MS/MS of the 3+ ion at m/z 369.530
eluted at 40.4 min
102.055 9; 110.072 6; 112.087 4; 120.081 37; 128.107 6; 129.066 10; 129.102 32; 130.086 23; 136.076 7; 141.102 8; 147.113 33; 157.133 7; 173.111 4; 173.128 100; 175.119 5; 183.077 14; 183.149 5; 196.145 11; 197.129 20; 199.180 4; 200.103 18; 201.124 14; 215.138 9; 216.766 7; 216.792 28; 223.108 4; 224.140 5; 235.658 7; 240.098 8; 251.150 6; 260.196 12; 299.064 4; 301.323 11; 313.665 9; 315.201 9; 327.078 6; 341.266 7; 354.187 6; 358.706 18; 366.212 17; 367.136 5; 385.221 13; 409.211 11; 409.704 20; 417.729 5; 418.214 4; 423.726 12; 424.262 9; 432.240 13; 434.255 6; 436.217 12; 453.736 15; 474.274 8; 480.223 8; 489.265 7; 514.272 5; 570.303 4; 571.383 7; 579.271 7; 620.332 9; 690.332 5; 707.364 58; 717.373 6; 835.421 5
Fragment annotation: y1 +K 147.11 | y3 +RM 434.26 | y4 +W 620.33 | y5 +S 707.36 | y5^2 354.19 | y6 +Q 835.42 | y6^2 418.21 | y7^2 +A 453.74 | b2 +SL 201.12 | y1-H2O 129.10 | y1-NH3 130.09 | y5-NH3 690.33 | y6-H2O^2 409.21 | y6-NH3^2 409.70 | a2 173.13 | immonium R-NH3 112.09
Interpretation: SLAQSWRMK - 0.99
Mods: none
Formula: C48H79N15O13S
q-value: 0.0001
Protein: Regulatory-associated protein of mTOR (Rptor, Q8K4Q0)

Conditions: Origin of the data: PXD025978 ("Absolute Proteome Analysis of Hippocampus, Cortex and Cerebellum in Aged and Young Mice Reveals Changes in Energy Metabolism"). Derived from Mus musculus. The sample: strain: C57BL/10J; extract: SDS lysate, MED FASP LysC and trypsin digest. Digestion enzyme: trypsin. Instrument and fragmentation method: Q Exactive HF, HCD.